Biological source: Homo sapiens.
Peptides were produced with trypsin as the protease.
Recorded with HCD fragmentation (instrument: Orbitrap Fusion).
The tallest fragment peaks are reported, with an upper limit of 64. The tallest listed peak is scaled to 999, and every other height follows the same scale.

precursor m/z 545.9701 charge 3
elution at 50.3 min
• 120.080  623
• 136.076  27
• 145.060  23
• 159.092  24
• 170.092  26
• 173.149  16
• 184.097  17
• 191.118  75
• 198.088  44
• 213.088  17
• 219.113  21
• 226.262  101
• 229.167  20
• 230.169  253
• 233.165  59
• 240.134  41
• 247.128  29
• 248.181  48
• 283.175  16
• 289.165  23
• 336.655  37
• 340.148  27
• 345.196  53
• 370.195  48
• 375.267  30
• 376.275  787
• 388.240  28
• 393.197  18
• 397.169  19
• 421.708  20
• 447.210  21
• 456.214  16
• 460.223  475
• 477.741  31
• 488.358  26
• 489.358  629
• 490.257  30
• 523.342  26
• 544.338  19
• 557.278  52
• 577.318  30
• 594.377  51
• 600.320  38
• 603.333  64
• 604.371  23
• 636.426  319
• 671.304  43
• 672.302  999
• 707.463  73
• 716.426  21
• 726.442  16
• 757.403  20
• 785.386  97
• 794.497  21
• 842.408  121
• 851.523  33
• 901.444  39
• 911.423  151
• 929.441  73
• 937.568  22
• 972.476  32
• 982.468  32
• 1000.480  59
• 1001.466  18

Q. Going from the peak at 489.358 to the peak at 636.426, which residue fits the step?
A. Observed 147.068, residue mass 147.068, matched to phenylalanine (F).

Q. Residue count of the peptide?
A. 11 residues.

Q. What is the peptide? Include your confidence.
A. (tmt)-DDPDLGSAFLK(tmt)
Confidence: very high
Other possibilities: none

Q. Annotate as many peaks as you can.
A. 376.275 = y1, 489.358 = y2, 636.426 = y3, 707.463 = y4, 794.497 = y5, 851.523 = y6, 345.196 = b1, 460.223 = b2, 557.278 = b3, 672.302 = b4, 785.386 = b5, 842.408 = b6, 929.441 = b7, 1000.480 = b8, 911.423 = b7-H2O, 982.468 = b8-H2O, 901.444 = a7, 972.476 = a8, 145.060 = internal GS, 191.118 = internal AF-CO, 213.088 = internal DP, 219.113 = internal AF, 120.080 = Imm-F, 230.169 = intact tag

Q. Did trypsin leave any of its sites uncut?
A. Missed cleavages: none.

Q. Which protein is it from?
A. Arf-GAP with SH3 domain, ANK repeat and PH domain-containing protein 2 (ASAP2, O43150), residues 90 to 100.

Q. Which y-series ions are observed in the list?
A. y1, y2, y3, y4, y5 and y6.